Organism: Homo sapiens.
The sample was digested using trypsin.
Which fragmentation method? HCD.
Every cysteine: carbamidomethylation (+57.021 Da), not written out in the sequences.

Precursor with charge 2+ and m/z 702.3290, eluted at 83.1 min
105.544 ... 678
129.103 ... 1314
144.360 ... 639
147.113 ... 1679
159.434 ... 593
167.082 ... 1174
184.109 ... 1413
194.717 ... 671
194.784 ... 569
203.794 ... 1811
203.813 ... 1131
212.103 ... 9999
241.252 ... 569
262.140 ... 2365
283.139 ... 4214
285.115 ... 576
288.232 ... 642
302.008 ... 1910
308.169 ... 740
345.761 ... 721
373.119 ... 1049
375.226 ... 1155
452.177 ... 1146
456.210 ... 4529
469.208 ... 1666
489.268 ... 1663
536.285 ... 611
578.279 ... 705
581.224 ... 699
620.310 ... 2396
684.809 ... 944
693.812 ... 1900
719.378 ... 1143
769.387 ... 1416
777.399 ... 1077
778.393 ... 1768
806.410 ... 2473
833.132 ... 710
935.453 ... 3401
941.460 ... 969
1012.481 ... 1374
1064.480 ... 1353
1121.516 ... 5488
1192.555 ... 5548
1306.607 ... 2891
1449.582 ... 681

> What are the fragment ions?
{"212.103": "b2", "1192.555": "y11", "1121.516": "y10", "283.139": "b3", "935.453": "y8", "1306.607": "y12", "806.410": "y7", "620.310": "y5", "262.140": "y2", "693.812": "precursor-NH3++", "147.113": "y1", "469.208": "b5", "489.268": "y4", "184.109": "a2", "129.103": "y1-H2O", "375.226": "y3", "452.177": "b5-NH3", "719.378": "y6", "581.224": "b6-NH3"}

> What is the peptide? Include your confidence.
#1 PNAGEESVMNLDK	99%

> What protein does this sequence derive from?
Succinate dehydrogenase [ubiquinone] flavoprotein subunit, mitochondrial (SDHA, P31040), residues 486 to 498.

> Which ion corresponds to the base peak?
m/z 212.103 is identified as b2, representing the first 2 residues (PN), charge 1+.

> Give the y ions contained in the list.
y1, y2, y3, y4, y5, y6, y7, y8, y10, y11 and y12.